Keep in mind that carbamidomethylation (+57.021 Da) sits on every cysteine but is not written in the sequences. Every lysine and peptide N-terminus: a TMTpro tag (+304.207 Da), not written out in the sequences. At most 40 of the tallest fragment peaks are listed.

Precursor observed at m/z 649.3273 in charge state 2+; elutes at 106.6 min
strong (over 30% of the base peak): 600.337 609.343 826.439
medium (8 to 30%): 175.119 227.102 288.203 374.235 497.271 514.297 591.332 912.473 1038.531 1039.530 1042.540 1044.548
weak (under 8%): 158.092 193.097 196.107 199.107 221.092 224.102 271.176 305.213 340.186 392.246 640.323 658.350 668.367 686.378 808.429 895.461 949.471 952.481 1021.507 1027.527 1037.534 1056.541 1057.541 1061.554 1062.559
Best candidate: S[Phospho]PAGSPELR
Confidence in the match: 99%
PTMs: phosphorylation on S1
Mass error: +0.1 ppm
Intensity explained: 55%
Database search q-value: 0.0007
Protein: Chromosome alignment-maintaining phosphoprotein 1 (CHAMP1, Q96JM3)
Protein's organism: Homo sapiens
Observed mass: 1296.640 Da
Order not fixed by the main ion series: P2-A3, G4-S5, P6-E7
Peak labels: 600.337 (precursor-H3PO4^2+), 826.439 (y8), 288.203 (y2), 175.119 (y1), 497.271 (y4-NH3), 227.102 (int(PE)), 912.473 (b7-H3PO4), 514.297 (y4), 658.350 (y6), 686.378 (b5-H3PO4), 158.092 (y1-NH3), 271.176 (y2-NH3), 199.107 (int(PE-CO)), 640.323 (precursor-H2O^2+), 340.186 (int(PEL)), 808.429 (y8-H2O), 305.213 (whole tag)

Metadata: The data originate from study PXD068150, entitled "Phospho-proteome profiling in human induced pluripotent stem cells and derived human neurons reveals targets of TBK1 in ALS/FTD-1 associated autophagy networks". Sample species: Homo sapiens. The sample: method: TMTpro 18-plex, Orbitrap HCD MS2. Digestion enzyme: trypsin. Fragmentation was done with HCD.